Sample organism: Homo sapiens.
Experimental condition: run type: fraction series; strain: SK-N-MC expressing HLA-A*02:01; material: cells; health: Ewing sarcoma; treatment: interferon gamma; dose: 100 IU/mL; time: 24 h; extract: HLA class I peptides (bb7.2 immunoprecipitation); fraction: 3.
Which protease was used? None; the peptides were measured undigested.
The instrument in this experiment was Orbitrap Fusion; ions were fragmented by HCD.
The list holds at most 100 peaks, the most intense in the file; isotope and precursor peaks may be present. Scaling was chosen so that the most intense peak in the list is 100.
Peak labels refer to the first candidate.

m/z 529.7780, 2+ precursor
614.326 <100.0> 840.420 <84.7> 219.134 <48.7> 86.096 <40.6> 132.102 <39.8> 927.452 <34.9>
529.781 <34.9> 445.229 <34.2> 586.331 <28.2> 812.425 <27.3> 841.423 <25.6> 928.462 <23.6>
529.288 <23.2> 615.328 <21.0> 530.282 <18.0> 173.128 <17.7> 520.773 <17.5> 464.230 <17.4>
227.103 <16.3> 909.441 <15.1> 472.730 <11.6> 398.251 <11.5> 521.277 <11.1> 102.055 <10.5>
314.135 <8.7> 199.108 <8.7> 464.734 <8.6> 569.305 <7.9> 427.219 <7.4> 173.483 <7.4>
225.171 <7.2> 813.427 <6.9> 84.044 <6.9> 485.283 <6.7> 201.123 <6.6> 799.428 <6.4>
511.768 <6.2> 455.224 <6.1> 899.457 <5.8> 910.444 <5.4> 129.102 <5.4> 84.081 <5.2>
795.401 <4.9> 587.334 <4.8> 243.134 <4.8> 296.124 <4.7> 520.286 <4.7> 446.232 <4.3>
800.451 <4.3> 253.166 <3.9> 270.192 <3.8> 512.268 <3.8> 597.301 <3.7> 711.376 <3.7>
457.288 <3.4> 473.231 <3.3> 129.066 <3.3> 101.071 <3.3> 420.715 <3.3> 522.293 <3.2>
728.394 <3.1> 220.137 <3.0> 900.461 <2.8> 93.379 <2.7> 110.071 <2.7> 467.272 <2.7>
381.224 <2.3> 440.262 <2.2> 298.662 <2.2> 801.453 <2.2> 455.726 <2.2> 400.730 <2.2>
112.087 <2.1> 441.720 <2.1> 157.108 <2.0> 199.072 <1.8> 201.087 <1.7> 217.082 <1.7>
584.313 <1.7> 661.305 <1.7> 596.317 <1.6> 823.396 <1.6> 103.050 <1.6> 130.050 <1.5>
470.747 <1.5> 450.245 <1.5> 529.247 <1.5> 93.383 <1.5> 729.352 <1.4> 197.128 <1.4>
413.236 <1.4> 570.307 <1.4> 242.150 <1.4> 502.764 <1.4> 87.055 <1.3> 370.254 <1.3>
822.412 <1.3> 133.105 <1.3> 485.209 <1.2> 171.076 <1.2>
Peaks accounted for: 132.102 [y(1) +I]; 219.134 [y(2) +S]; 445.229 [y(4) +PE]; 661.305 [y(6) +SE]; 270.192 [b(2) +RL]; 398.251 [b(3) +Q]; 485.283 [b(4) +S]; 614.326 [b(5) +E]; 711.376 [b(6) +P]; 840.420 [b(7) +E]; 420.715 [b(7)²⁺]; 927.452 [b(8) +S]; 464.230 [b(8)²⁺]; 201.123 [y(2)-H2O]; 427.219 [y(4)-H2O]; 253.166 [b(2)-NH3]; 381.224 [b(3)-NH3]; 467.272 [b(4)-H2O]; 596.317 [b(5)-H2O]; 597.301 [b(5)-NH3]; 298.662 [b(5)-H2O²⁺]; 822.412 [b(7)-H2O]; 823.396 [b(7)-NH3]; 909.441 [b(8)-H2O]; 455.224 [b(8)-H2O²⁺]; 370.254 [a(3)]; 457.288 [a(4)]; 586.331 [a(5)]; 812.425 [a(7)]; 899.457 [a(8)]; 520.773 [precursor-H2O²⁺]; 529.781 [precursor²⁺]; 199.072 [int. SE-H2O]; 199.108 [int. EP-CO]; 217.082 [int. SE]; 227.103 [int. EP]; 242.150 [int. LQ]; 296.124 [int. SEP-H2O]; 314.135 [int. SEP]; 84.044 [imm(E-H2O)]; 86.096 [imm(L/I)]; 101.071 [imm(Q)]; 102.055 [imm(E)]; 112.087 [imm(R-NH3)]; 133.105 [y(1) M+1]; 220.137 [y(2) M+1]; 446.232 [y(4) M+1]; 455.726 [b(8)-H2O²⁺ M+1]; 464.734 [b(8)²⁺ M+1]; 521.277 [precursor-H2O²⁺ M+1]; 530.282 [precursor²⁺ M+1]; 587.334 [a(5) M+1]; 615.328 [b(5) M+1]; 813.427 [a(7) M+1]; 841.423 [b(7) M+1]; 900.461 [a(8) M+1]; 910.444 [b(8)-H2O M+1]; 928.462 [b(8) M+1]
Top candidate: RLQSEPESI
Est. probability: 99%
Could also be: nothing close
Mods: none; Formula: C44H75N13O17; Calculated monoisotopic mass: 1057.5404 Da; Explained intensity: 82%; Bond coverage: 7 of 8; Source protein: Clathrin light chain A (CLTA, P09496); Order not shown by the fragments: R1-L2